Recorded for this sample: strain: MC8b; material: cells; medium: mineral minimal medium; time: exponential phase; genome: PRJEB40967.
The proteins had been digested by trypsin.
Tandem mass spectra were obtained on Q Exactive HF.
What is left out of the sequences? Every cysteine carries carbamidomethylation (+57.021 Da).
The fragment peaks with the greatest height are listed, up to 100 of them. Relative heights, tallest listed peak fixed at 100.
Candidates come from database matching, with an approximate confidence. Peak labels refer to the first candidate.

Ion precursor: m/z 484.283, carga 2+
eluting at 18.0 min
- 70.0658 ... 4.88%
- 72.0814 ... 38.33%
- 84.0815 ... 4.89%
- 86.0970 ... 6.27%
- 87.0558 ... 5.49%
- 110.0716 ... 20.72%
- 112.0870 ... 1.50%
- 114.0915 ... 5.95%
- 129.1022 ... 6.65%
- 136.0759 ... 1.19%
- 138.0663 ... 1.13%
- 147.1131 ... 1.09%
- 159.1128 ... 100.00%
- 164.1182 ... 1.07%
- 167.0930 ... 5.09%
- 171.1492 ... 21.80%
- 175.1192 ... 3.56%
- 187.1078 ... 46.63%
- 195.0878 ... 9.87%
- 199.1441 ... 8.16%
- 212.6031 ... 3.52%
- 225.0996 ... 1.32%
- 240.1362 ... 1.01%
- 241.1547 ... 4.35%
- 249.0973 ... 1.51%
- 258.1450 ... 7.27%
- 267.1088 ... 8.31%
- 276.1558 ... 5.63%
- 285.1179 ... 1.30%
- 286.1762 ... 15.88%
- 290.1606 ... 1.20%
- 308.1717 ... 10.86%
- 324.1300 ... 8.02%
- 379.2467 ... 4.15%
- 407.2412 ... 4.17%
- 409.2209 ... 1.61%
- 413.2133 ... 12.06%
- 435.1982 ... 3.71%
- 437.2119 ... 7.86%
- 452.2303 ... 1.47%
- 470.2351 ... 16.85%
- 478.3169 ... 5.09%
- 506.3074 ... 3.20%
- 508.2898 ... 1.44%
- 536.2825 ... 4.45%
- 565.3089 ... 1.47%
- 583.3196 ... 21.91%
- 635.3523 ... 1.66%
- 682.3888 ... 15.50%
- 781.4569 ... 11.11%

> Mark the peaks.
y1 +K 147.1131, y2 +E 276.1558, y3 +H 413.2133, y4 +G 470.2351, y5 +L 583.3196, y6 +V 682.3888, y7 +V 781.4569, b2 +SV 187.1078, b3 +V 286.1762, y1-H2O 129.1022, y2-H2O 258.1450, y4-H2O 452.2303, y5-H2O 565.3089, a2 159.1128, int. GH-CO 167.0930, int. VV-CO 171.1492, int. GH 195.0878, int. VV 199.1441, int. HE-H2O 249.0973, int. HE 267.1088, int. LGH 308.1717, int. GHE 324.1300, int. VLGH 407.2412, int. LGHE 437.2119, Imm-V 72.0814, Imm-K-NH3 84.0815, Imm-L/I 86.0970, Imm-H 110.0716

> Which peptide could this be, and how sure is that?
SVVVLGHEK
Assignment confidence: very strong, 99%
Next best: none

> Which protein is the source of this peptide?
Acetyl-coenzyme A carboxylase carboxyl transferase subunit alpha (accA, A0A1I7NRY4, Hyphomicrobium facile), residues 115 to 123; the same sequence is also encoded elsewhere (other genes: 1).

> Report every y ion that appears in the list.
y1, y2, y3, y4, y5, y6 and y7.

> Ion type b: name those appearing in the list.
b2 and b3.